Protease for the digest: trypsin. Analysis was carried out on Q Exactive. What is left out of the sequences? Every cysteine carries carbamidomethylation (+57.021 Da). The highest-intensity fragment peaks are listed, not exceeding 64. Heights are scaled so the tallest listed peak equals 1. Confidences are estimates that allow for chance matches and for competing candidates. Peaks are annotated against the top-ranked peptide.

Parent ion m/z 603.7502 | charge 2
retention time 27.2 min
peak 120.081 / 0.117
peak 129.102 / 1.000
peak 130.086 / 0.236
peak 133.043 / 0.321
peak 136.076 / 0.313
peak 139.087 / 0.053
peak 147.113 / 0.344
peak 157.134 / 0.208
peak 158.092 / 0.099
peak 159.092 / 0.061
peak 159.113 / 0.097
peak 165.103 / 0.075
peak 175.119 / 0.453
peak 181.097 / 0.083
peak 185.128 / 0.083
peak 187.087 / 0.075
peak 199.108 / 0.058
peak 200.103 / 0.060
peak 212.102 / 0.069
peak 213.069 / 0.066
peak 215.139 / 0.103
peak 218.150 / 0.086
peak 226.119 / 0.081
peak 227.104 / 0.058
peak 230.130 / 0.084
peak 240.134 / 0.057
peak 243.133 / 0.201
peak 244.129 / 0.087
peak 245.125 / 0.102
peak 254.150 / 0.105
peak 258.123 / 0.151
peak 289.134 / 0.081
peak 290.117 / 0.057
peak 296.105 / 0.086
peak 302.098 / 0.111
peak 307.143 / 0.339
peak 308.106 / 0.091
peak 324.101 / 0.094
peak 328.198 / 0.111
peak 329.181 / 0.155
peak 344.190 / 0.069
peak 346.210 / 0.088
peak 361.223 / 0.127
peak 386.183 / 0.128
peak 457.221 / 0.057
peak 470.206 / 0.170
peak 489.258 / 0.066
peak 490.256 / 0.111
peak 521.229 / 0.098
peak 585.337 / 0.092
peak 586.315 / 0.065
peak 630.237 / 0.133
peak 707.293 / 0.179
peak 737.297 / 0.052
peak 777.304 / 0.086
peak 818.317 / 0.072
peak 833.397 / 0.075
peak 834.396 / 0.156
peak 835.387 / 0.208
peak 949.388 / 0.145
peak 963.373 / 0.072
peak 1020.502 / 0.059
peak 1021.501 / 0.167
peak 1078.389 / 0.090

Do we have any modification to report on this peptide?
None to report.

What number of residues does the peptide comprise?
It has 9 residues.

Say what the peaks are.
120.081 → F immonium
129.102 → y_1-H2O
130.086 → y_1-NH3
133.043 → C(cam) immonium
136.076 → Y immonium
147.113 → y_1
226.119 → b_2-H2O
227.104 → b_2-NH3
244.129 → b_2
289.134 → b_5++
290.117 → y_2-NH3
302.098 → internal-DGE
307.143 → y_2
470.206 → y_3
630.237 → y_4
737.297 → b_6
777.304 → y_5
963.373 → y_7
1078.389 → y_8

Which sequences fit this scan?
KDGEFCYCK, probability 99%

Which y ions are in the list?
y1, y2, y3, y4, y5, y7 and y8.